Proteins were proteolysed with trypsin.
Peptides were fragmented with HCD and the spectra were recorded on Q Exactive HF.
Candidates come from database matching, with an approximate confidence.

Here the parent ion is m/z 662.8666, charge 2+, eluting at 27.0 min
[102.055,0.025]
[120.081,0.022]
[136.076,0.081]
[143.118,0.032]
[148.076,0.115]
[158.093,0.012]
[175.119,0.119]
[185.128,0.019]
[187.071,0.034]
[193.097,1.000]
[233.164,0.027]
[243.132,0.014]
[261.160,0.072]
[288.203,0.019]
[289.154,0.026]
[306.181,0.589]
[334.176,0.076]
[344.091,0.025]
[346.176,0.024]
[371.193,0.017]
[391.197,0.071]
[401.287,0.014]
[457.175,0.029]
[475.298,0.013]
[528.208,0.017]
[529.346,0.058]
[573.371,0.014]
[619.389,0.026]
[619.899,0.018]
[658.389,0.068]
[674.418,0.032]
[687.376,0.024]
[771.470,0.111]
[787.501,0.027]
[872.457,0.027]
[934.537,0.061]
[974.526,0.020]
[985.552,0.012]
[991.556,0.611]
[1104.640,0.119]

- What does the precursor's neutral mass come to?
  1323.719 Da; that is (m/z − 1.00728) times 2.

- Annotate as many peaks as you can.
    175.119 y1
  288.203 y2
  401.287 y3
  529.346 y4
  658.389 y5
  771.470 y6
  934.537 y7
  991.556 y8
  1104.640 y9
  334.176 b2
  391.197 b3
  158.093 y1-NH3
  974.526 y8-NH3
  193.097 a1
  306.181 a2
  243.132 int LE
  371.193 int LEQ
  102.055 immonium E
  136.076 immonium Y

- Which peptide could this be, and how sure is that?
  (cam)-YLGYLEQLLR
Reliability: 0.85

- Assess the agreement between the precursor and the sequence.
  A theoretical m/z of 662.8666 puts the error at 0.0 ppm.